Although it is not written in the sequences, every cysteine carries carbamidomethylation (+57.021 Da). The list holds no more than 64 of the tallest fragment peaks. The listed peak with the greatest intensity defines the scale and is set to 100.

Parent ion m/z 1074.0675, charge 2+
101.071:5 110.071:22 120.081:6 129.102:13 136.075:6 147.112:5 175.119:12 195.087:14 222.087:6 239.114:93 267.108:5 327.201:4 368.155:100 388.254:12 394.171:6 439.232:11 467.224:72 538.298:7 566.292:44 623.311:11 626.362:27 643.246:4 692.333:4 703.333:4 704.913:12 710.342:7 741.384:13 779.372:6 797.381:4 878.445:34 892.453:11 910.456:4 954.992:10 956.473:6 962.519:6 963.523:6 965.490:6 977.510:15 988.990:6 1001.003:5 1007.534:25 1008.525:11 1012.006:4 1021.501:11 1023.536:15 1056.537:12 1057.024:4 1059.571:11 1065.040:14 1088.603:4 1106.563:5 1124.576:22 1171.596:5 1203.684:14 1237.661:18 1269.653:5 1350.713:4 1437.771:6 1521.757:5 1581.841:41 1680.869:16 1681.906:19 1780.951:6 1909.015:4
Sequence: THEVVGSSLLFVHDHTGLAK - 0.99
Modifications: none | Calculated mass: 2146.1171 Da | Precursor error: +1.6 ppm | Explained intensity: 74% | Cleavages seen: 16 of 19 | Source protein: Inositol-trisphosphate 3-kinase C (ITPKC, Q96DU7) | Location: 614-633 | Organism: Homo sapiens | Residues the ladder does not order: T1-H2, H15-T16, G17-L18
Interpreted peaks: 368.16 b_3, 239.11 b_2, 467.22 b_4, 566.29 b_5, 1581.84 y_15, 878.45 y_8, 626.36 y_6, 110.07 H immonium, 1124.58 y_10, 1237.66 y_11, 1680.87 y_16, 977.51 y_9, 1023.54 b_10, 1065.04 precursor-H2O++, 741.38 y_7, 129.10 y_1-H2O, 388.25 y_4, 623.31 b_6, 892.45 b_9-H2O, 954.99 y_18++, 538.30 a_5, 710.34 b_7, 1437.77 y_13, 120.08 F immonium, 956.47 b_18-H2O++, 779.37 b_8-H2O, 965.49 b_18++, 147.11 y_1, 267.11 internal-HE, 1521.76 b_14, 1106.56 y_10-H2O, 1001.00 b_19++, 692.33 b_7-H2O, 797.38 b_8, 910.46 b_9, 1909.02 y_18

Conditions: Sample species: Homo sapiens. Sample conditions: run type: fraction series; strain: HCCLM3; material: cells; health: hepatocellular carcinoma; method: Q Exactive, data-dependent LC-MS/MS. The experiment used HCD for fragmentation.